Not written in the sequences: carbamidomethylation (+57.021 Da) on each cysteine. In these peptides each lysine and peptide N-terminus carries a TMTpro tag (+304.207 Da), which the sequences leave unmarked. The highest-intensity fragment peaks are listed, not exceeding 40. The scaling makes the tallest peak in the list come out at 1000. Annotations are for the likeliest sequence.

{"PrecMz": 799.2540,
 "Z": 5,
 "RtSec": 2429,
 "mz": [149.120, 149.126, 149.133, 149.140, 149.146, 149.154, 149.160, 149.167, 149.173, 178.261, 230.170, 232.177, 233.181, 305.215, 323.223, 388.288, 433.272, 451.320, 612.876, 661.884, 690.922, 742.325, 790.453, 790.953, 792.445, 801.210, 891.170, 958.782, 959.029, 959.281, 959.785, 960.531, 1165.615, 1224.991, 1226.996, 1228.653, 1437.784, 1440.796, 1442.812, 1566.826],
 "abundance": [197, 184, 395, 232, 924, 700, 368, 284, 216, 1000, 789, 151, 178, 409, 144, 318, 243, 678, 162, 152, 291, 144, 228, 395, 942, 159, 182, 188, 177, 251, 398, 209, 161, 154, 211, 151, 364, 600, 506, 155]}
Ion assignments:
intact tag 305.215
b1 433.272
y1 451.320
y5²⁺ 612.876
b6²⁺ 661.884
y7²⁺ 690.922
y4 792.445
b8 1566.826
Best candidate: QVEKNDEDQKIEQDGVKPEDK (confidence 0.90)
Molecular formula: C142[13C]35H292N34[15N]10O57
Mass error: +3.9 ppm
Intensity explained: 22%
Bond coverage: 7 of 20
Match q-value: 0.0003
Measured neutral mass: 3991.234 Da

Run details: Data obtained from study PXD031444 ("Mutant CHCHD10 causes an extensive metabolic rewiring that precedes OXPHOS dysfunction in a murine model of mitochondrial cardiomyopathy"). Organism of origin: Mus musculus. Sample conditions: material: heart. Proteolysis: trypsin. Setup: Orbitrap Fusion Lumos, HCD.